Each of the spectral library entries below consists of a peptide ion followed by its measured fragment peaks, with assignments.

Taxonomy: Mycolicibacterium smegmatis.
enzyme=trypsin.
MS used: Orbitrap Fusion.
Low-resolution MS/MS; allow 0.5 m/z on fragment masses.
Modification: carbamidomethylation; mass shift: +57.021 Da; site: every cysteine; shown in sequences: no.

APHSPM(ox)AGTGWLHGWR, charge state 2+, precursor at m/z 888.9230
129.17 326
175.10 420 y1
179.98 209
185.12 152
207.08 173
225.11 999
226.05 137
235.13 226
288.17 554 b3-H2O
306.17 216 b3
322.18 136
342.15 129
355.12 167
359.01 179
375.10 187 b4-H2O
393.24 310 b4
418.24 169 y3
555.42 203 y4 or b11++
661.15 228
668.61 162
692.70 287 y12++
693.32 172
764.29 459
772.67 130
773.48 260
796.04 299 y14-H2O++
805.59 165
853.87 162 y15++
857.51 215
871.57 215
881.04 224
911.45 182 y7
1069.49 219 y9
1070.47 185 y9 isotope
1320.68 456
1321.73 602
1322.66 138
1384.71 153 y12
1385.62 178
1408.76 135
Est. probability: 0.99